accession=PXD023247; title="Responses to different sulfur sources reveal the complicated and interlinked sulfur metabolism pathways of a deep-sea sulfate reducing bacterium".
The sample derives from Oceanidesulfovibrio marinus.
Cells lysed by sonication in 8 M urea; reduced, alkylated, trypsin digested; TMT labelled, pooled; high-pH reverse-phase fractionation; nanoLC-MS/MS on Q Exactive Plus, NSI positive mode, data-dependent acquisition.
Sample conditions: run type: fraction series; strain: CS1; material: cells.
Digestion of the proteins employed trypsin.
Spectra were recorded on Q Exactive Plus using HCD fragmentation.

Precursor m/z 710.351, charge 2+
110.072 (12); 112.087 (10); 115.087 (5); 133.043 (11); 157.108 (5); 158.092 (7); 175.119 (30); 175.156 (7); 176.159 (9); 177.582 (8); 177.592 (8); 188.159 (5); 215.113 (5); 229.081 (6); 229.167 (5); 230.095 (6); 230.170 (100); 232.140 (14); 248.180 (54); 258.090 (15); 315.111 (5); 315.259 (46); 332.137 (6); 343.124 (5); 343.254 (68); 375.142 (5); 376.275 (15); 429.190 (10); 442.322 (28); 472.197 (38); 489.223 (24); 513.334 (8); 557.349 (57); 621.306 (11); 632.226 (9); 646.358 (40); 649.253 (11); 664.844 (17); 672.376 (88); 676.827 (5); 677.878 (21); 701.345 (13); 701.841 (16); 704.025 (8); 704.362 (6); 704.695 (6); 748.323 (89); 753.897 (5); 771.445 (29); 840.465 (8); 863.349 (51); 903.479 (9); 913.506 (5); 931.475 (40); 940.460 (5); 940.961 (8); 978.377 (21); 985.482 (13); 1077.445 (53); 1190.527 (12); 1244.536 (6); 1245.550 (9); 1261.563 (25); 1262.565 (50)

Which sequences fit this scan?
[TMT6plex]-IVDDVC[Carbamidomethyl]PC[Carbamidomethyl]GR
Confidence: 99%
Other contenders: none close

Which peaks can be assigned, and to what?
y1 175.119
y2 232.140
y4 489.223
y5 649.253
y6 748.323
y7 863.349
y8 978.377
y9 1077.445
b1 343.254
b2 442.322
b3 557.349
b4 672.376
b5 771.445
b6 931.475
y1-H2O 157.108
y1-NH3 158.092
y2-NH3 215.113
y3-NH3 375.142
y4-NH3 472.197
y5-NH3 632.226
a1 315.259
a6 903.479
prec-H2O²⁺ 701.345
prec-NH3²⁺ 701.841
int. C[Carbamidomethyl]P-CO 230.095
int. C[Carbamidomethyl]P 258.090
int. PC[Carbamidomethyl]G 315.111
imm(R-NH3) 112.087
imm(C(cam)) 133.043
cleaved tag 230.170

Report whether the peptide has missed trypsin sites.
None were missed.

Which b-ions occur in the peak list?
b1, b2, b3, b4, b5 and b6.